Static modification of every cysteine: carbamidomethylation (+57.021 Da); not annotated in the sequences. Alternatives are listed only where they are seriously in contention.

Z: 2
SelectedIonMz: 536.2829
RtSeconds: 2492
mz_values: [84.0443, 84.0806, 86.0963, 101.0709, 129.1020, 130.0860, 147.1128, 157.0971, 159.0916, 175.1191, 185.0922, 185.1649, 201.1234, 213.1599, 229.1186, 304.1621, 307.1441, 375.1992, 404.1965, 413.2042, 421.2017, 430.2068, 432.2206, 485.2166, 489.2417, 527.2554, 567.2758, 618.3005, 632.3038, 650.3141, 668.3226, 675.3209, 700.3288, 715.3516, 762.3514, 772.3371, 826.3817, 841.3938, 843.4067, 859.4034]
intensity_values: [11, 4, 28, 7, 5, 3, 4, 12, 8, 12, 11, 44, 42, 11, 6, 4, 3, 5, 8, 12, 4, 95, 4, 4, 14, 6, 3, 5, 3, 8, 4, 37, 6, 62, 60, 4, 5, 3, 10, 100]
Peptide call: IVPSWNAER
How sure: very high
Modified residues: none
Chemical formula: C48H74N14O14
Calculated mass: 1070.5509 Da
Cleavages seen: 7 of 8
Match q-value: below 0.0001
Protein: AB hydrolase-1 domain-containing protein (KIW84_052192, A0A9D4WPN5)
Precursor neutral mass: 1070.551 Da
Order not shown by the fragments: I1-V2
Interpreted peaks: 84.0443: immonium E-H2O, 86.0963: immonium L/I, 157.0971: int(PS-CO), 159.0916: immonium W, 175.1191: y1, 185.0922: int(PS), 185.1649: a2, 213.1599: b2, 304.1621: y2, 375.1992: y3, 421.2017: y7-H2O^2, 430.2068: y7^2, 485.2166: int(PSWN), 489.2417: y4, 675.3209: y5, 762.3514: y6, 841.3938: y7-H2O, 859.4034: y7

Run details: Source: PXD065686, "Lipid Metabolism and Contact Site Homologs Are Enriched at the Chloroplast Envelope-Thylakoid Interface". Material from Lathyrus oleraceus was analysed. Recorded for this sample: material: chloroplast membrane fraction; extract: sucrose gradient membrane fraction, in-gel tryptic digest. Protease used: trypsin. Instrument for these spectra: Orbitrap Eclipse.